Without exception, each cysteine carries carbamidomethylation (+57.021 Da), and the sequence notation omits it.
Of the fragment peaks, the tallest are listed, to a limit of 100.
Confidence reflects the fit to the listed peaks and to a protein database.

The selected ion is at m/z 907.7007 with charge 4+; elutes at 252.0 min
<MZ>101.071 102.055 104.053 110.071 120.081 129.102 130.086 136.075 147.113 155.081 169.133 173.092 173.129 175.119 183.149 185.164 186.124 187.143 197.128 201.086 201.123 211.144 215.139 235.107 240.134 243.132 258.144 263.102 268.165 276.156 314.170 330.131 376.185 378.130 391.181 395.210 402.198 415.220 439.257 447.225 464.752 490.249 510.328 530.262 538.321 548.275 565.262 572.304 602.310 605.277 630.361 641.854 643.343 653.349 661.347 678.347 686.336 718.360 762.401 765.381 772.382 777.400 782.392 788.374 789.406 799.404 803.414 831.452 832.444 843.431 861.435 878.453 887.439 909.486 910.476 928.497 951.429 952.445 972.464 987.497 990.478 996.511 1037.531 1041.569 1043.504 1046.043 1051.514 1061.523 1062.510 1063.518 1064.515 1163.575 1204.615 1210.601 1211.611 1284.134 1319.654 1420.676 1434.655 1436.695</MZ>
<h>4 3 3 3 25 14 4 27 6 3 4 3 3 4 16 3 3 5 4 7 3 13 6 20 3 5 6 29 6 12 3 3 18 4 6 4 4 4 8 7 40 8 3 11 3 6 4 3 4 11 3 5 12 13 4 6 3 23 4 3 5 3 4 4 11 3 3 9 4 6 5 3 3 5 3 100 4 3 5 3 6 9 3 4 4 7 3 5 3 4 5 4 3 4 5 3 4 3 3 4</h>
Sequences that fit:
* DFIATLEAEAFDDVVGETVGKTDYIPLLDVDEK (99%)
Elemental formula: C163H251N35O58; Cleavages seen: 21 of 32; From protein: Microtubule-associated protein 4 (MAP4, P27816); Protein's organism: Homo sapiens
Fragment annotation: 102.06 is imm. E, 120.08 is imm. F, 129.10 is y1-H2O, 130.09 is y1-NH3, 136.08 is imm. Y, 147.11 is y1, 155.08 is int AT-H2O, 173.09 is int AT, 173.13 is int TV-CO, 183.15 is int IP-CO, 186.12 is int GK, 187.14 is int TL-CO, 197.13 is int TL-H2O, 201.09 is int EA, 201.12 is int TV, 211.14 is int IP, 215.14 is int TL, 235.11 is a2, 243.13 is int LE, 258.14 is y2-H2O, 263.10 is b2, 276.16 is y2, 314.17 is int LEA, 330.13 is int EAE, 376.19 is b3, 378.13 is int FDD, 391.18 is y3, 402.20 is int GKTD, 415.22 is int ATLE, 439.26 is int PLLD, 447.23 is b4, 464.75 is y8 2+, 490.25 is y4, 530.26 is b5-H2O, 538.32 is int PLLDV, 548.28 is b5, 605.28 is y5, 643.34 is b6-H2O, 653.35 is int PLLDVD, 661.35 is b6, 718.36 is y6, 772.38 is b7-H2O, 803.41 is y14 2+, 831.45 is y7, 843.43 is b8-H2O, 861.44 is b8, 910.48 is y8-H2O, 928.50 is y8, 972.46 is b9-H2O, 987.50 is y18-H2O 2+, 990.48 is b9, 996.51 is y18 2+, 1037.53 is y19-NH3 2+, 1041.57 is y9, 1043.50 is b10-H2O, 1046.04 is y19 2+, 1061.52 is b10, 1210.60 is y22 2+, 1284.13 is y23 2+

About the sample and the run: organism=Homo sapiens. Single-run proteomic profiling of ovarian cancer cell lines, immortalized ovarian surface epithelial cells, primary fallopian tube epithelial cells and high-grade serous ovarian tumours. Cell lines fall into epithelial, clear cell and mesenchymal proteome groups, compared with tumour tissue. The sample: material: cell line; strain: OVCA433. Digestion was done with trypsin. Ions fragmented via HCD.